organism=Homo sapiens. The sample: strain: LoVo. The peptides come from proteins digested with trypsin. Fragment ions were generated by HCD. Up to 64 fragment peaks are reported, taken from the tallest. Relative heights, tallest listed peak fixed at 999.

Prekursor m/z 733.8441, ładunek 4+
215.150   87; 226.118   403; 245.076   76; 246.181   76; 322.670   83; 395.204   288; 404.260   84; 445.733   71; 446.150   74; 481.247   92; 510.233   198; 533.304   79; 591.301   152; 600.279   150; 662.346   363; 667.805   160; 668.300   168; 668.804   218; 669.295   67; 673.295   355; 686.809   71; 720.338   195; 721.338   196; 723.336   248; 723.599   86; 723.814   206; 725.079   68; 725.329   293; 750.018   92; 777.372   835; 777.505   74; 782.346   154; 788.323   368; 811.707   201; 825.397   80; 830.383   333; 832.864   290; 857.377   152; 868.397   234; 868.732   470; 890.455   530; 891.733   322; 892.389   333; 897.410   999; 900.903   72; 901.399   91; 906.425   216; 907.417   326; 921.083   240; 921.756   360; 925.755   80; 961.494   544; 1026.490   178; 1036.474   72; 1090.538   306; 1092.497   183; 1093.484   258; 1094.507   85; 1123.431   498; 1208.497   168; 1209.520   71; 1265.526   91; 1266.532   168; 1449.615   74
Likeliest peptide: (carb)-KASNGNARPETVTNDDEEALDEETKR (0.99)
Backbone bonds with an ion: 15 of 25
From protein: RNA-binding protein 25 (RBM25, P49756)
Residues: 177-202
Protein's organism: Homo sapiens
Observed mass: 2931.347 Da
Residues the ladder does not order: G5-V12, D16-E17, T24-R26
Peak identities:
215.150   87 (a(2)); 226.118   403 (b(2)-NH3); 245.076   76 (internal DE); 246.181   76 (unassigned); 322.670   83 (y(5)-H2O++); 395.204   288 (unassigned); 404.260   84 (y(3)); 445.733   71 (y(7)++); 446.150   74 (internal TNDD); 481.247   92 (y(8)++); 510.233   198 (unassigned); 533.304   79 (y(4)); 591.301   152 (unassigned); 600.279   150 (unassigned); 662.346   363 (y(5)); 667.805   160 (y(11)++); 668.300   168 (b(7)-H2O); 668.804   218 (unassigned); 669.295   67 (b(7)-NH3); 673.295   355 (unassigned); 686.809   71 (unassigned); 720.338   195 (unassigned); 721.338   196 (unassigned); 723.336   248 (unassigned); 723.599   86 (unassigned); 723.814   206 (unassigned); 725.079   68 (unassigned); 725.329   293 (y(12)++); 750.018   92 (unassigned); 777.372   835 (y(6)); 777.505   74 (unassigned); 782.346   154 (y(13)++); 788.323   368 (unassigned); 811.707   201 (unassigned); 825.397   80 (b(8)-NH3); 830.383   333 (y(22)+++); 832.864   290 (y(14)++); 857.377   152 (unassigned); 868.397   234 (y(23)+++); 868.732   470 (y(23)+++ isotope); 890.455   530 (y(7)); 891.733   322 (unassigned); 892.389   333 (unassigned); 897.410   999 (y(24)+++); 900.903   72 (unassigned); 901.399   91 (unassigned); 906.425   216 (unassigned); 907.417   326 (unassigned); 921.083   240 (y(25)+++); 921.756   360 (unassigned); 925.755   80 (unassigned); 961.494   544 (y(8)); 1026.490   178 (unassigned); 1036.474   72 (unassigned); 1090.538   306 (y(9)); 1092.497   183 (unassigned); 1093.484   258 (unassigned); 1094.507   85 (unassigned); 1123.431   498 (unassigned); 1208.497   168 (unassigned); 1209.520   71 (unassigned); 1265.526   91 (unassigned); 1266.532   168 (unassigned); 1449.615   74 (y(12))